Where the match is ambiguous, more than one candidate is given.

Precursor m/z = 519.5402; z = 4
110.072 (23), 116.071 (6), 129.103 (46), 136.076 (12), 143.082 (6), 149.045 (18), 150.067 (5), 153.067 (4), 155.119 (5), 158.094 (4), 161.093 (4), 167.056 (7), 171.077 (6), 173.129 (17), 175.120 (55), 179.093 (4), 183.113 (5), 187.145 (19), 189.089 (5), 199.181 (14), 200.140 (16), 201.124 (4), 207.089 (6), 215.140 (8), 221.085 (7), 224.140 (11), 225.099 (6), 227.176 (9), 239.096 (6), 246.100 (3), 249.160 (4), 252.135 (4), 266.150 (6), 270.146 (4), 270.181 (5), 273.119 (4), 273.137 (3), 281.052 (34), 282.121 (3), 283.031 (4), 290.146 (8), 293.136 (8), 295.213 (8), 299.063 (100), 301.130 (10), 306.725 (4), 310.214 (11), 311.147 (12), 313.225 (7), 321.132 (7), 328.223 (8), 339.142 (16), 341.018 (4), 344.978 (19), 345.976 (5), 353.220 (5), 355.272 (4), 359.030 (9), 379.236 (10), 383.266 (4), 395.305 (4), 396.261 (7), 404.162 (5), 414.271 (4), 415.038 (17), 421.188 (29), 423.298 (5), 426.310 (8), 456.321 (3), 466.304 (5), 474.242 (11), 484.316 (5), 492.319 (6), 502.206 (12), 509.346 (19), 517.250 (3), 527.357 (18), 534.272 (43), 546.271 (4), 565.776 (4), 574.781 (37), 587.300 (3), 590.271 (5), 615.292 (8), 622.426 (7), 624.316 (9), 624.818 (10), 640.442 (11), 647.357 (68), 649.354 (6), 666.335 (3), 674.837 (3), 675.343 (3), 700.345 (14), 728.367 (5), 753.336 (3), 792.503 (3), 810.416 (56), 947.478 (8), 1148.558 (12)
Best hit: AKILTISTVGGSHYLLMDR
Confidence: confident
Modified residues: none; Elemental formula: C92H155N25O27S; Mass error: +3.5 ppm; Bond coverage: 16 of 18; From protein: UDP-glucuronosyltransferase 3A2 (UGT3A2, Q3SY77); Position in protein: 23-41; Species: Homo sapiens; Order taken from the database: A1-K2, G11-S12
Fragment matches: 110.07 is Imm-H, 136.08 is Imm-Y, 158.09 is y1-NH3, 161.09 is internal ST-CO, 171.08 is internal ST-H2O, 173.13 is internal IS-CO, 175.12 is y1, 183.11 is b2-NH3, 187.15 is internal LT-CO, 189.09 is internal ST, 199.18 is internal IL-CO, 200.14 is b2, 201.12 is internal IS, 207.09 is internal SH-H2O, 215.14 is internal LT, 225.10 is internal SH, 227.18 is internal IL, 273.12 is y2-NH3, 273.14 is internal HY-CO, 282.12 is internal GSH, 290.15 is y2, 295.21 is b3-H2O, 301.13 is internal HY, 310.21 is internal ILT-H2O, 313.23 is b3, 328.22 is internal ILT, 339.14 is internal GGSH, 355.27 is internal KIL, 404.16 is y3-NH3, 421.19 is y3, 426.31 is b4, 456.32 is internal KILT, 474.24 is y7 2+, 509.35 is b5-H2O, 517.25 is y4-NH3, 527.36 is b5, 534.27 is y4, 546.27 is y9 2+, 565.78 is y10-H2O 2+, 574.78 is y10 2+, 622.43 is b6-H2O, 624.32 is y11 2+, 624.82 is y11 2+ 13C, 640.44 is b6, 647.36 is y5, 674.84 is y12 2+, 675.34 is y12 2+ 13C, 810.42 is y6, 947.48 is y7, 1148.56 is y10

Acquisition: Sample: Homo sapiens. Ions fragmented via HCD.